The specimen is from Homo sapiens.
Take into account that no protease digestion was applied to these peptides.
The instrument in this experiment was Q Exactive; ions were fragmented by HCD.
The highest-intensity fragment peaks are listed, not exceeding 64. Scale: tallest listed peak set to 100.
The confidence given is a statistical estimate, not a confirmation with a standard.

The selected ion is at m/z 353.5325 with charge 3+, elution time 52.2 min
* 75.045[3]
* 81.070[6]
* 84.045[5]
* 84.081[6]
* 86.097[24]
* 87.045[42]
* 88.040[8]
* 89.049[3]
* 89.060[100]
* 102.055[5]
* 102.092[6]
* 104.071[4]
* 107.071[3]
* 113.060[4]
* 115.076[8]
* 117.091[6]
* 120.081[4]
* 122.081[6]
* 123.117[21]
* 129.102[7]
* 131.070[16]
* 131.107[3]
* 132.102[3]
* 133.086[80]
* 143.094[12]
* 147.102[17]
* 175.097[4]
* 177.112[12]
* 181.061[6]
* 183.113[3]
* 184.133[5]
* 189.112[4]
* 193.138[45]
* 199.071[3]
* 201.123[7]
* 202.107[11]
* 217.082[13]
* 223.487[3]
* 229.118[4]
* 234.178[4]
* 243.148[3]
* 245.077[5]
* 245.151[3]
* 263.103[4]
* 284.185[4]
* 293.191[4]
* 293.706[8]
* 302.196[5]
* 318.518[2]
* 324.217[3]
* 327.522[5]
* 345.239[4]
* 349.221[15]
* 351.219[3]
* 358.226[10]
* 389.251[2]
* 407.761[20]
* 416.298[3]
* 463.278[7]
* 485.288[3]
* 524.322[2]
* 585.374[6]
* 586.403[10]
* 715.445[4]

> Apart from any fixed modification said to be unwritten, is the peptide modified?
Modifications to report: none.

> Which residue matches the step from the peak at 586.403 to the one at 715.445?
The gap amounts to 129.042; the matching residue is glutamate (E) at residue mass 129.043.

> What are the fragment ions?
y1 (132.10) | y3 (416.30) | y5 (586.40) | y5 2+ (293.71) | y6 (715.45) | y6 2+ (358.23) | y7 2+ (407.76) | b2 (245.08) | y6-H2O 2+ (349.22) | y8-H2O 2+ (463.28) | a1 (88.04) | a2 (217.08) | imm E-H2O (84.05) | imm K-NH3 (84.08) | imm L/I (86.10) | imm E (102.06)

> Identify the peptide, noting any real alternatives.
DEVEGLKRL (confident, 99%)

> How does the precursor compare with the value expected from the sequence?
Calculated m/z 353.5329 implies an error of -1.0 ppm.

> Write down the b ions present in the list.
b2.

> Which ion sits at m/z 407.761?
mz=407.761; ion=y7 2+; description=the last 7 residues (VEGLKRL), charge 2+

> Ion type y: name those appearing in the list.
y1, y3, y5, y6 and y7.